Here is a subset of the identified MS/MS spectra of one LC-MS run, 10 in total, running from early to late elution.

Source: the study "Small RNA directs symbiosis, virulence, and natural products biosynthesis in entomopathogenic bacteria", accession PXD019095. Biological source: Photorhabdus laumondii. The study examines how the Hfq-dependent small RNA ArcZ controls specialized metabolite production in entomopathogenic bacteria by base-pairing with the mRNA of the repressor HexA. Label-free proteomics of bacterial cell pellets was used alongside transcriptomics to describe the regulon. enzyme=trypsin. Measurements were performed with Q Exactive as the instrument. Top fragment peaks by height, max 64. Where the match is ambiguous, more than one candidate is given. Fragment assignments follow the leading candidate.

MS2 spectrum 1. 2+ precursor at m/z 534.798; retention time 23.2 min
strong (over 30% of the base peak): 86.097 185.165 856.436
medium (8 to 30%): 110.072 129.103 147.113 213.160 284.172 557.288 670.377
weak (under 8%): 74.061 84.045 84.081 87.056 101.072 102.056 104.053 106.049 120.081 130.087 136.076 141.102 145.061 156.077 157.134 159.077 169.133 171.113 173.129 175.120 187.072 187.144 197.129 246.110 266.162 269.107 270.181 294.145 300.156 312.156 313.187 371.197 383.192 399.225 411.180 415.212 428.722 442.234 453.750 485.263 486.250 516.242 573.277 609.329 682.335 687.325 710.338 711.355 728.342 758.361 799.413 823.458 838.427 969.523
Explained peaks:
  84.045 imm. E-H2O
  84.081 imm. K-NH3
  86.097 imm. L/I
  102.056 imm. E
  104.053 imm. M
  110.072 imm. H
  129.103 y1-H2O
  130.087 y1-NH3
  147.113 y1
  159.077 int. GE-CO
  171.113 int. IG
  185.165 a2
  187.072 int. GE
  213.160 b2
  266.162 y2-H2O
  269.107 int. MH
  270.181 b3
  284.172 y2
  300.156 int. IGE
  371.197 int. GEIA
  399.225 b4
  411.180 int. AAMH
  415.212 y3
  428.722 y8^2
  485.263 y9^2
  486.250 y4
  557.288 y5
  670.377 y6
  799.413 y7
  838.427 y8-H2O
  856.436 y8
  969.523 y9
Top hit: VIGEIAAMHK (99%)
Molecular formula: C47H81N13O13S
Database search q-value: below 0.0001
Precursor neutral mass: 1067.581 Da

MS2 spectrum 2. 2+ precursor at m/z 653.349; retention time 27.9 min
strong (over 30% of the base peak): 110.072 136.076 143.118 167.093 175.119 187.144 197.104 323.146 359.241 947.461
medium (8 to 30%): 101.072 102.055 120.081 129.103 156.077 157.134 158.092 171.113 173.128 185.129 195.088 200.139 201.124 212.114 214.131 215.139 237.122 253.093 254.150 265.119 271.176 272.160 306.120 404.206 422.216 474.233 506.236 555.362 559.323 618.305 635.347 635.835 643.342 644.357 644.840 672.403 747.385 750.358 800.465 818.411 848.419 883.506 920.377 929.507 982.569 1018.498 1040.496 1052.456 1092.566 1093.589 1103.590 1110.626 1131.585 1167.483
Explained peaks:
  101.072 imm. Q
  102.055 imm. E
  136.076 imm. Y
  158.092 y1-NH3
  175.119 y1
  197.104 b2-NH3
  214.131 b2
  271.176 y2-NH3
  359.241 y3
  474.233 b8^2
  506.236 b4
  559.323 y5
  644.840 p-NH3^2
  672.403 y6
  747.385 b6
  800.465 y7
  818.411 b7
  929.507 y8
  947.461 b8
  1018.498 b9
  1092.566 y9
  1103.590 a10
  1131.585 b10
Top hit: GRYEQLAEAIR (99%)
Molecular formula: C56H92N18O18
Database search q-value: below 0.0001
Precursor neutral mass: 1304.683 Da

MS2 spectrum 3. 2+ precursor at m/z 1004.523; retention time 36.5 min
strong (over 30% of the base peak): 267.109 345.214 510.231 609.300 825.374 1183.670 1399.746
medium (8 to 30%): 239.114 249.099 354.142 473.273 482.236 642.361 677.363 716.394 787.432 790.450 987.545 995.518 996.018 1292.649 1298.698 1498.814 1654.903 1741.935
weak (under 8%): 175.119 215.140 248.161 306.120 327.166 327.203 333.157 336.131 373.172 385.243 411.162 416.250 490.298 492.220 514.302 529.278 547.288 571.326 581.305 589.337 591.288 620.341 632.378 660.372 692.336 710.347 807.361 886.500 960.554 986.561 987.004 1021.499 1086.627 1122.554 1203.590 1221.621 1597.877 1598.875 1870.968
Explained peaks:
  175.119 y1
  215.140 int. TL
  239.114 a2
  249.099 b2-H2O
  267.109 b2
  336.131 b3-H2O
  354.142 b3
  373.172 int. ESGV
  411.162 b4
  473.273 y4-NH3
  482.236 a5
  490.298 y4
  492.220 b5-H2O
  510.231 b5
  581.305 a6
  591.288 b6-H2O
  609.300 b6
  692.336 b7-H2O
  710.347 b7
  716.394 y6
  787.432 y7
  807.361 b8-H2O
  825.374 b8
  886.500 y8
  987.545 y9
  995.518 p-H2O^2
  996.018 p-NH3^2
  1021.499 b10
  1122.554 b11
  1183.670 y11
  1221.621 b12
  1292.649 b13
  1298.698 y12
  1399.746 y13
  1498.814 y14
  1597.877 y15
  1598.875 y15 M+1
  1654.903 y16
  1741.935 y17
  1870.968 y18
Top hit: HESGVVTDPVTVAPETTLR (99%)
Molecular formula: C86H142N24O31
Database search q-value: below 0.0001
Precursor neutral mass: 2007.031 Da

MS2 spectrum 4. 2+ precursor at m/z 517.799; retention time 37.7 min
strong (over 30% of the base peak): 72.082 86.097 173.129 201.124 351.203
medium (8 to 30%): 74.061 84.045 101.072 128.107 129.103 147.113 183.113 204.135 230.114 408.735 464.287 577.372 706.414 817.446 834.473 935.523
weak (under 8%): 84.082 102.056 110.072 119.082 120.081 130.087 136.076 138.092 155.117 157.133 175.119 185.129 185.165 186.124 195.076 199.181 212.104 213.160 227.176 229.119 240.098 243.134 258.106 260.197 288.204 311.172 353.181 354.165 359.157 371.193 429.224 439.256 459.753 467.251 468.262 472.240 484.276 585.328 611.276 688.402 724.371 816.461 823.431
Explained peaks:
  72.082 imm. V
  74.061 imm. T
  84.045 imm. E-H2O
  84.082 imm. K-NH3
  86.097 imm. L/I
  101.072 imm. Q
  102.056 imm. E
  120.081 imm. F
  129.103 y1-H2O
  130.087 y1-NH3
  147.113 y1
  173.129 a2
  183.113 b2-H2O
  186.124 y2-H2O
  199.181 int. LL-CO
  201.124 b2
  204.135 y2
  212.104 int. TQ-H2O
  227.176 int. LL
  230.114 int. TQ
  240.098 int. QE-H2O
  243.134 int. EL
  258.106 int. QE
  311.172 b3-H2O
  351.203 y3
  353.181 int. QEL-H2O
  359.157 int. TQE
  371.193 int. QEL
  408.735 y7-H2O^2
  459.753 y8-NH3^2
  464.287 y4
  468.262 y8^2
  472.240 int. TQEL
  484.276 int. QELL
  577.372 y5
  688.402 y6-H2O
  706.414 y6
  816.461 y7-H2O
  817.446 y7-NH3
  834.473 y7
  935.523 y8
Top hit: VTQELLFGK (99%)
Molecular formula: C48H79N11O14
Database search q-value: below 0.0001
Precursor neutral mass: 1033.583 Da

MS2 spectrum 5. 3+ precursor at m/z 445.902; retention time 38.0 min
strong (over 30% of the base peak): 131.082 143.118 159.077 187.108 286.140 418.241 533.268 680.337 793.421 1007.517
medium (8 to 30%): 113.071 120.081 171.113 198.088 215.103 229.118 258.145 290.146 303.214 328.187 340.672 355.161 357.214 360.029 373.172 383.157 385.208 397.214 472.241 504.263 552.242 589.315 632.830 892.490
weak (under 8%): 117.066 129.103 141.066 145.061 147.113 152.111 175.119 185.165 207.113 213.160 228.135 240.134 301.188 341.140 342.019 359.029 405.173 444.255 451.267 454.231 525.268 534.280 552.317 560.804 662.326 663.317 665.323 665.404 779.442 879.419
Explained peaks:
  117.066 int. SG-CO
  120.081 imm. F
  129.103 y1-H2O
  131.082 a2
  141.066 b2-H2O
  143.118 int. GI-CO
  145.061 int. SG
  147.113 y1
  152.111 y2^2
  159.077 b2
  171.113 int. GI
  185.165 int. VI-CO
  187.108 int. DV-CO
  198.088 b3-H2O
  213.160 int. VI
  215.103 int. DV
  229.118 int. ID
  240.134 int. SGI-H2O
  258.145 int. SGI
  286.140 int. GID
  303.214 y2
  328.187 int. IDV
  340.672 y5^2
  373.172 int. SGID
  385.208 int. GIDV
  397.214 y6^2
  418.241 y3
  504.263 y8^2
  525.268 b6-H2O
  533.268 y4
  534.280 y4 M+1
  560.804 y9^2
  589.315 y10^2
  632.830 y11^2
  662.326 y5-H2O
  663.317 y5-NH3
  680.337 y5
  793.421 y6
  892.490 y7
  1007.517 y8
Top hit: ASGIDVIFDDRK (99%)
Molecular formula: C58H94N16O20
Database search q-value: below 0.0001
Precursor neutral mass: 1334.684 Da
Probable second peptide in the scan: INLTLYR/2 at m/z 446.77, with y1 175.119, b2 228.135, y3 451.267, y4 552.317, y5 665.404, y6 779.442

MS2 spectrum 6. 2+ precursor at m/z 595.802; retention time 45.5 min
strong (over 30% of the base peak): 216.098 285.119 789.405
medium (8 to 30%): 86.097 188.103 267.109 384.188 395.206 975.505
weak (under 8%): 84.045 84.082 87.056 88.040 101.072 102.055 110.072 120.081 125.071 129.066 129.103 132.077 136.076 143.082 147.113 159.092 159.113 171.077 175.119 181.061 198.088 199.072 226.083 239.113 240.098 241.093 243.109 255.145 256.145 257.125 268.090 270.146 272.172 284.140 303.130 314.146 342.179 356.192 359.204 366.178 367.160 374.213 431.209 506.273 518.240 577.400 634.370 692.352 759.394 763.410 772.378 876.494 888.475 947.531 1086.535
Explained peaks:
  87.056 a1
  120.081 imm. F
  159.092 imm. W
  175.119 y1
  188.103 a2
  198.088 b2-H2O
  199.072 b2-NH3
  216.098 b2
  255.145 y2-NH3
  256.145 int. PW-CO
  272.172 y2
  284.140 int. PW
  285.119 b3-H2O
  303.130 b3
  342.179 y3-NH3
  359.204 y3
  384.188 b4-H2O
  395.206 y6^2
  431.209 int. PWF
  506.273 y4
  518.240 int. PWFS
  692.352 y5
  772.378 y6-NH3
  789.405 y6
  888.475 y7
  975.505 y8
Top hit: NTSVPWFSPR (99%)
Molecular formula: C55H79N15O15
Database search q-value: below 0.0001
Precursor neutral mass: 1189.589 Da

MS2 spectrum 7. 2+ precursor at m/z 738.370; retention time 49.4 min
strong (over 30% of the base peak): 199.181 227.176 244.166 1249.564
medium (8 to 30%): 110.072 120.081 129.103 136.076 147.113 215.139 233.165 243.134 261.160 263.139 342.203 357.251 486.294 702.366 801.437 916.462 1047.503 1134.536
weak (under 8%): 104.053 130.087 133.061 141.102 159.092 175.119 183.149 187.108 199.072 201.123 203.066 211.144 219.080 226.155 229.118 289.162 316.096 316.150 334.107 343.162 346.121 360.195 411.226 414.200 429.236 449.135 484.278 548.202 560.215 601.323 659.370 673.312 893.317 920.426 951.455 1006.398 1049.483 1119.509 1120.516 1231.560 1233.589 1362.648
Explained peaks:
  104.053 imm. M
  129.103 y1-H2O
  130.087 y1-NH3
  147.113 y1
  183.149 int. LP-CO
  199.181 a2
  201.123 int. VT
  203.066 int. DS
  211.144 int. LP
  215.139 int. EL-CO
  219.080 int. SM
  226.155 y2-H2O
  227.176 b2
  229.118 int. LD
  243.134 int. EL
  244.166 y2
  316.096 int. DSM-H2O
  316.150 int. LDS
  334.107 int. DSM
  342.203 b3
  346.121 int. TDE
  357.251 y3
  411.226 b4-H2O
  429.236 b4
  449.135 int. DSMD
  486.294 y4
  601.323 y5
  673.312 y12-NH3^2
  702.366 y6
  801.437 y7
  916.462 y8
  1047.503 y9
  1134.536 y10
  1231.560 y11-H2O
  1249.564 y11
  1362.648 y12
Top hit: LLDSMDVTDELPK (99%)
Molecular formula: C63H106N14O24S
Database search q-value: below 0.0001
Precursor neutral mass: 1474.725 Da

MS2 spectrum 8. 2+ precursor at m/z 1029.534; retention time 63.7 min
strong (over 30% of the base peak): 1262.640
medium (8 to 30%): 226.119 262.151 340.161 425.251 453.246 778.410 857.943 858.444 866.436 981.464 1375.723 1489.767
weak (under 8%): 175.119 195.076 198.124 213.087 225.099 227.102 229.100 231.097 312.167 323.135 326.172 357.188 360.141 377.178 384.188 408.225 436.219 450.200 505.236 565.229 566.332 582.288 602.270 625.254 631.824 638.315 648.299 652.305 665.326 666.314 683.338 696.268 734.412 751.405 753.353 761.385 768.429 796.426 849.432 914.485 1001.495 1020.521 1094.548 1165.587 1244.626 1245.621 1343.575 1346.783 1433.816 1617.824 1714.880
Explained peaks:
  175.119 y1
  198.124 int. PQ-CO
  213.087 b2-H2O
  226.119 int. PQ
  231.097 b2
  262.151 y2
  326.172 b3-H2O
  340.161 int. PQN
  377.178 y3
  453.246 int. LPQN
  505.236 y4
  631.824 y11^2
  652.305 y5
  665.326 b6-H2O
  666.314 b6-NH3
  683.338 b6
  753.353 y6
  768.429 a7
  778.410 b7-H2O
  796.426 b7
  857.943 y15^2
  858.444 y15^2 M+1
  866.436 y7
  914.485 y16^2
  981.464 y8
  1020.521 p-H2O^2
  1094.548 y9
  1165.587 y10
  1244.626 y11-H2O
  1245.621 y11-NH3
  1262.640 y11
  1375.723 y12
  1489.767 y13
  1617.824 y14
  1714.880 y15
Top hit: ETLPQNLPALDLTFQDSR (99%)
Molecular formula: C90H144N24O31
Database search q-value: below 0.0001
Precursor neutral mass: 2057.053 Da

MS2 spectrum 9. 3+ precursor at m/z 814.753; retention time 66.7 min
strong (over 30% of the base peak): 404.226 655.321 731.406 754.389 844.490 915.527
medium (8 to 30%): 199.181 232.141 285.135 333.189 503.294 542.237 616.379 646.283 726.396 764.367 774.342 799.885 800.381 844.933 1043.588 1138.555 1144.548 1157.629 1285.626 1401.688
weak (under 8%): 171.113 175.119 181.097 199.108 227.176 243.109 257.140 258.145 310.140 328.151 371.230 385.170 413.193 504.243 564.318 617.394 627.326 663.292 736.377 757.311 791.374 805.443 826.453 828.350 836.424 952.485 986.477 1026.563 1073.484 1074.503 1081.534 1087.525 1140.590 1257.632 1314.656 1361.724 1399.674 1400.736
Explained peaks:
  171.113 int. VA
  175.119 y1
  181.097 int. PT-H2O
  199.108 int. PT
  232.141 y2
  243.109 int. NQ
  257.140 a2
  285.135 b2
  310.140 int. PTE-H2O
  328.151 int. PTE
  333.189 y3
  385.170 int. PTEG
  404.226 y4
  413.193 b4
  503.294 y5
  542.237 b5
  616.379 y6
  627.326 a6
  646.283 int. PTEGFN
  655.321 b6
  726.396 a7
  731.406 y7
  736.377 b7-H2O
  754.389 b7
  764.367 b14^2
  791.374 b15-NH3^2
  799.885 b15^2
  800.381 b15^2 M+1
  836.424 y16-NH3^2
  844.490 y8
  844.933 y16^2
  915.527 y9
  952.485 b9
  1026.563 y10-NH3
  1043.588 y10
  1081.534 b10
  1138.555 b11
  1157.629 y11
  1257.632 a12
  1285.626 b12
  1361.724 y13
  1399.674 b13
Top hit: HFGAEIVPTEGFNQAIDLVATGR (99%)
Molecular formula: C109H168N30O34
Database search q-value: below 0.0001
Precursor neutral mass: 2441.237 Da

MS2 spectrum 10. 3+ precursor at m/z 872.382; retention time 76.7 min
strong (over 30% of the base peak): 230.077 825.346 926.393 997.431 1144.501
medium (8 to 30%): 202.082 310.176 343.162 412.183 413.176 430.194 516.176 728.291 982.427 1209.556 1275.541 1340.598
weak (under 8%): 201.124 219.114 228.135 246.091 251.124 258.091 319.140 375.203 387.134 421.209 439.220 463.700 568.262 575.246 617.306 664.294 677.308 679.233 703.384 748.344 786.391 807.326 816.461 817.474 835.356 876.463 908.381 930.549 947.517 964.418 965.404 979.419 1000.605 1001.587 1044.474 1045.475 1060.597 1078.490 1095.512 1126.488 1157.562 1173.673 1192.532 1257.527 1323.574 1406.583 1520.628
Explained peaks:
  201.124 int. LS
  202.082 a2
  219.114 int. FA
  228.135 int. LN
  230.077 b2
  246.091 int. NM
  258.091 int. PC(+57.02)
  310.176 y2
  319.140 int. GNF
  343.162 b3
  375.203 int. NFL
  387.134 int. PC(+57.02)E
  412.183 b4-H2O
  413.176 y6^2
  421.209 y3-H2O
  430.194 b4
  439.220 y3
  463.700 y7^2
  516.176 int. PC(+57.02)EE
  568.262 y4
  575.246 b5-H2O
  664.294 b6
  679.233 int. PC(+57.02)EEY
  728.291 y5
  825.346 y6
  835.356 b8
  908.381 y7-H2O
  926.393 y7
  964.418 b9-H2O
  965.404 b9-NH3
  979.419 y8-H2O
  982.427 b9
  997.431 y8
  1078.490 b10-NH3
  1095.512 b10
  1126.488 y9-H2O
  1144.501 y9
  1192.532 b11-NH3
  1209.556 b11
  1257.527 y10-H2O
  1275.541 y10
  1323.574 b12-NH3
  1340.598 b12
  1406.583 y11
  1520.628 y12
Top hit: NDLSYAGNFLNMMFATPC(+57.02)EEYK (99%)
Molecular formula: C115H167N27O37S3
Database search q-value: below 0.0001
Precursor neutral mass: 2614.124 Da